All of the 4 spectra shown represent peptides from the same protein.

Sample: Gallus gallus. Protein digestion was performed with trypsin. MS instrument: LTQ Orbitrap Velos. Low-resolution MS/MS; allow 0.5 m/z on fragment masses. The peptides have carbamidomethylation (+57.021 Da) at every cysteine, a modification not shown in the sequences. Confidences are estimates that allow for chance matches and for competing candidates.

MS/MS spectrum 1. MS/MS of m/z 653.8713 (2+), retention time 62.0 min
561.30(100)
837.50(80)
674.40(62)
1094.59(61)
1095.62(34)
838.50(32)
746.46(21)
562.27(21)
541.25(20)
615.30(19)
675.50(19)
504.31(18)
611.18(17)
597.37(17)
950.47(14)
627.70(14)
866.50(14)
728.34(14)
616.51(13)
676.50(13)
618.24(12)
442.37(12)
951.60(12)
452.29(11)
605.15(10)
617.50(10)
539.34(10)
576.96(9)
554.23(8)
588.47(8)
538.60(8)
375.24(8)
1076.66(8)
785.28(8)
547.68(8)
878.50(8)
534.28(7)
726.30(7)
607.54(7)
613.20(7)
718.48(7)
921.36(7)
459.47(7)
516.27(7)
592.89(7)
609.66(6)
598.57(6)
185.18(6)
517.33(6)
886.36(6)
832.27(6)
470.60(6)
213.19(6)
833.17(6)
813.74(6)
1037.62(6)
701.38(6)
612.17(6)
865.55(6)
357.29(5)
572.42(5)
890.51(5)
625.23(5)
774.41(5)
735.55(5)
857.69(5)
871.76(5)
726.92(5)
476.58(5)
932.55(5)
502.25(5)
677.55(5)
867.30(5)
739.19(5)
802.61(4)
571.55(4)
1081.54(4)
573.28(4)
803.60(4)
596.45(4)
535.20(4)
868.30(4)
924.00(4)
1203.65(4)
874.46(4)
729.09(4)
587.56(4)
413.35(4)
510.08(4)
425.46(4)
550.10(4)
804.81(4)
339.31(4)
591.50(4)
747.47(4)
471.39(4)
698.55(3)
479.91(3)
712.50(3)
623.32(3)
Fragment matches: 375.24 -> y3 | 504.31 -> y4 | 561.30 -> y5 | 674.40 -> y6 | 837.50 -> y7 | 950.47 -> y8 | 1037.62 -> y9 | 1094.59 -> y10 | 597.37 -> y11^2 | 213.19 -> b2 | 746.46 -> b7 | 1076.66 -> y10-H2O | 588.47 -> y11-H2O^2 | 339.31 -> b4-H2O | 452.29 -> b5-H2O | 615.30 -> b6-H2O | 185.18 -> a2 | 442.37 -> a5 | 718.48 -> a7 | 562.27 -> y5+i | 675.50 -> y6+i | 747.47 -> b7+i | 838.50 -> y7+i | 1095.62 -> y10+i
Top candidate: LVGSLYLGETVR (confidence 99%)

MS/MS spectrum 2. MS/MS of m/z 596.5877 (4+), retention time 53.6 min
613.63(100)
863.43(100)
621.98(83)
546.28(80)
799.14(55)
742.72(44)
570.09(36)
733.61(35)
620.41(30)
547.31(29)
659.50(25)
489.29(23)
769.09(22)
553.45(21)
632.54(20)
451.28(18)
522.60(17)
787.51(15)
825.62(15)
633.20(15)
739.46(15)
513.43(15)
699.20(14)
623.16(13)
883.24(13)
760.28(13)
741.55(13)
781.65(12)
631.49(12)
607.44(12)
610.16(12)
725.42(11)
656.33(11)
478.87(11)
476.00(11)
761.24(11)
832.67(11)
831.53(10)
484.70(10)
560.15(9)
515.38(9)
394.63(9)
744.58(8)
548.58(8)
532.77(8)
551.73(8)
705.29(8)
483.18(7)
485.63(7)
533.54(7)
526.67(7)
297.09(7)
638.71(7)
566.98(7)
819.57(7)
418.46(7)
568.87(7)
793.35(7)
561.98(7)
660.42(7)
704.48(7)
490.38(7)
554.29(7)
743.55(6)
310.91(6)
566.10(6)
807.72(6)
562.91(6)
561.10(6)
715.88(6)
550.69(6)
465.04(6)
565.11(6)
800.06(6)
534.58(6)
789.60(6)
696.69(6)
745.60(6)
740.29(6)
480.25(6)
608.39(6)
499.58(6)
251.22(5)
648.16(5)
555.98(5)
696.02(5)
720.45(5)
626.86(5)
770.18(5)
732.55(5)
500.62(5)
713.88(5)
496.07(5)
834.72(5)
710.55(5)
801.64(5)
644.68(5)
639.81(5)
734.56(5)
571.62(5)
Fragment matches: 489.29 -> y4 | 546.28 -> y5 | 659.50 -> y6 | 787.51 -> y7 | 620.41 -> b6 | 699.20 -> b14^2 | 742.72 -> b15^2 | 799.14 -> b16^2 | 863.43 -> b17^2 | 621.98 -> b12^2 or y18^3 | 733.61 -> b15-H2O^2 or y14-NH3^2 | 490.38 -> y4+i | 547.31 -> y5+i | 660.42 -> y6+i
Top candidate: GRLPPVPALNRAPGSLQLGAQDR (confidence 99%)

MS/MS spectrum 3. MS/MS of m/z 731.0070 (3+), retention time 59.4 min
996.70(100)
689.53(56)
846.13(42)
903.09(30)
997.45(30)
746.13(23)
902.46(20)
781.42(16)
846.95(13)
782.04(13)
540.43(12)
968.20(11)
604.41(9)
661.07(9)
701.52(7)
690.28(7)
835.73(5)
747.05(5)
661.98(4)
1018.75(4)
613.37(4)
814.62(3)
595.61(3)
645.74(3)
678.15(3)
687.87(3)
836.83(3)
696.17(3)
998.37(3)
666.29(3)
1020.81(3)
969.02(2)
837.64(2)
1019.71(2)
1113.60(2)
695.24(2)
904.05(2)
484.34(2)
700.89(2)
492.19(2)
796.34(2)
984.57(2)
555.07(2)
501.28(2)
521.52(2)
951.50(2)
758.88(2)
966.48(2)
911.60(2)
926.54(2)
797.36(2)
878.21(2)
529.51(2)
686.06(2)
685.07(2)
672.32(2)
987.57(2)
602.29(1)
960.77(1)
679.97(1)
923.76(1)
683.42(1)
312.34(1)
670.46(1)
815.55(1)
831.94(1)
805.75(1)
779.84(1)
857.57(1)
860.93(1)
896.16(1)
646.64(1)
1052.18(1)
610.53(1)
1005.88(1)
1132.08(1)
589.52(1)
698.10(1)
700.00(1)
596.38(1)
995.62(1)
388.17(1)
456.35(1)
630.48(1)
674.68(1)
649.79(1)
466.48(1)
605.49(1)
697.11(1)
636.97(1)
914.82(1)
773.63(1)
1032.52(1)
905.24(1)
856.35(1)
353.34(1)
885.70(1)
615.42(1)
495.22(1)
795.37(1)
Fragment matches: 540.43 -> y8^2 | 604.41 -> y9^2 | 661.07 -> y10^2 | 689.53 -> y11^2 | 746.13 -> y12^2 | 781.42 -> y13^2 | 846.13 -> y14^2 | 902.46 -> y15^2 | 968.20 -> y16^2 | 645.74 -> y16^3 | 996.70 -> y17^2 | 613.37 -> b6-NH3
Top candidate: AQGMLEALGLQPSERDCCR (confidence 99%)

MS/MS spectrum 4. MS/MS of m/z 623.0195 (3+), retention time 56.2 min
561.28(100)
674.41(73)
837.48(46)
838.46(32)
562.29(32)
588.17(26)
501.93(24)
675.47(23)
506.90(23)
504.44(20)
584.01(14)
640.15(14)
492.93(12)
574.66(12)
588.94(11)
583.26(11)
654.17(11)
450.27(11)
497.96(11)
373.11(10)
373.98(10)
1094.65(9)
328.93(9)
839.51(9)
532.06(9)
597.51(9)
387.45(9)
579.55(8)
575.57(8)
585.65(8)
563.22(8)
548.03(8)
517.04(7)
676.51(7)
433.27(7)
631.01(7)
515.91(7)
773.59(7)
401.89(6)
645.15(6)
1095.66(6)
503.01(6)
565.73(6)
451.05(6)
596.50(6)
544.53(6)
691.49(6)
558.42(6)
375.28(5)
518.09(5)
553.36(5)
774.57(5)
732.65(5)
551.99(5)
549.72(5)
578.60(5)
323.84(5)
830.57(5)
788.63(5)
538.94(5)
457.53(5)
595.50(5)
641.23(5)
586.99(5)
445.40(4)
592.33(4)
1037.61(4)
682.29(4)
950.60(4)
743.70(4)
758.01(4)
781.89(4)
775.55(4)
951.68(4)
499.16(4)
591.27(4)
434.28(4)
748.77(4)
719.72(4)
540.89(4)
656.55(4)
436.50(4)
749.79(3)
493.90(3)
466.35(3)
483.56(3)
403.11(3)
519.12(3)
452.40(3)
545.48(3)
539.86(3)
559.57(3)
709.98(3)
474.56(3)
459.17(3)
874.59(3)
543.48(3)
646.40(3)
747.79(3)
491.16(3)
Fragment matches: 375.28 -> y3 | 504.44 -> y4 | 561.28 -> y5 | 837.48 -> y7 | 950.60 -> y8 | 1037.61 -> y9 | 1094.65 -> y10 | 433.27 -> b3 | 387.45 -> b6^2 | 830.57 -> b7 | 532.06 -> b14^3 | 450.27 -> b8-H2O^2 | 506.90 -> b9-H2O^2 | 597.51 -> y11^2 or b10^2 | 654.17 -> y12^2 or b11^2 | 674.41 -> y6 or b5 | 562.29 -> y5+i | 1095.66 -> y10+i
Top candidate: RFEKLVGSLYLGETVR (confidence 99%)

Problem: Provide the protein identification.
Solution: hexokinase (HK3, A0A8V0Y5M6).

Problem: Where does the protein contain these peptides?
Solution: GRLPPVPALNRAPGSLQLGAQDR (130-152), RFEKLVGSLYLGETVR (429-444), LVGSLYLGETVR (433-444), AQGMLEALGLQPSERDCCR (489-507).

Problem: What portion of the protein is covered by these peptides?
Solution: Coverage: 58 of 1052 residues, 6%.